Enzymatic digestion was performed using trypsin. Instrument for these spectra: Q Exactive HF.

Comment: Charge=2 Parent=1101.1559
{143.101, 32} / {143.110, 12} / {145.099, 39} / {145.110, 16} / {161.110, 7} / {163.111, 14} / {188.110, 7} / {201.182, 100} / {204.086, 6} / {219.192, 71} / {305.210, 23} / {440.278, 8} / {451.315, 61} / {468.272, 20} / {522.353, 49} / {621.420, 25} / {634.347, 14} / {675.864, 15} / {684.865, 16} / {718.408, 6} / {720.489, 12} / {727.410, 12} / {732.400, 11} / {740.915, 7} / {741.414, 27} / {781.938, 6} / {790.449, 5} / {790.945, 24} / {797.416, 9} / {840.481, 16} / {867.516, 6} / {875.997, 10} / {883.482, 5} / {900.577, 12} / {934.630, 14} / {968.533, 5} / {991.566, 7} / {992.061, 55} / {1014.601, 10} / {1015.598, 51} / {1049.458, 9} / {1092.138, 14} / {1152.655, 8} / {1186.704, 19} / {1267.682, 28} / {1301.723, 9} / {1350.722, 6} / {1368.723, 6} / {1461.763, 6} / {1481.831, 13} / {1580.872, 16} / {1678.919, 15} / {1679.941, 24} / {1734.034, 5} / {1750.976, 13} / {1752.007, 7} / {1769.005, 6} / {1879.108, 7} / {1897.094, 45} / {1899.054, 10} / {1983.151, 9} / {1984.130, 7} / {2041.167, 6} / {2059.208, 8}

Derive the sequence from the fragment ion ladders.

The precursor has m/z 1101.1559 and charge 2+, which gives a neutral mass of 2200.297 Da.

Stepping through the y ions from the C-terminus, beginning from water plus a proton (19.018):
y1 451.315: +432.297 = K(+304.21)
y2 522.353: +71.038 = A
y3 621.420: +99.067 = V
y4 720.489: +99.069 = V
y6 934.630: +214.141 = a gap consistent with L/I + T
y8 1186.704: +252.074 = a gap consistent with D + H
y9 1301.723: +115.019 = D
y10 1734.034: +432.311 = K(+304.21)
Subtracting the last y ion from MH+: 467.27 = Y with the terminal +304.21

b ladder, read from the N-terminal end, beginning with a proton (1.007):
b1 468.272: +467.265 = Y with the terminal +304.21
b2 900.577: +432.305 = K(+304.21)
b3 1015.598: +115.021 = D
b4 1152.655: +137.057 = H
b5 1267.682: +115.027 = D
b6 1368.723: +101.041 = T
b8 1580.872: +212.149 = a gap consistent with L/I + V
b9 1679.941: +99.069 = V
b10 1750.976: +71.035 = A
Beyond the last b ion, up to the whole peptide (MH+, less water): 432.32 = K(+304.21)

Across the two ladders, b 1368.723 to the complement of y 720.489: 113.10 = L/I

Answer: the peptide is (+304.21)-YK(+304.21)DHDTIVVAK(+304.21), with calculated mass 2200.298 Da. Telling L from I takes more than these masses.

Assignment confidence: 0.99
Fragment assignments: {"y(1)": 451.315, "b(3)": 1015.598, "y(2)": 522.353, "b(5)": 1267.682, "b(7)^2": 741.414, "y(3)": 621.420, "b(9)": 1679.941, "b(8)^2": 790.945, "intact tag": 305.210, "b(1)": 468.272, "y(8)": 1186.704, "b(6)^2": 684.865, "b(9)^2": 840.481, "b(8)": 1580.872, "b(6)-H2O^2": 675.864, "y(6)": 934.630, "b(5)^2": 634.347, "precursor-H2O^2": 1092.138, "b(7)": 1481.831, "b(10)": 1750.976, "b(2)": 900.577, "y(4)": 720.489, "b(7)-H2O^2": 732.400, "b(10)^2": 875.997, "y(9)": 1301.723, "b(4)": 1152.655, "a(1)": 440.278, "y(10)^2": 867.516, "b(6)": 1368.723, "b(6)-H2O": 1350.722, "b(8)-H2O^2": 781.938, "y(10)": 1734.034}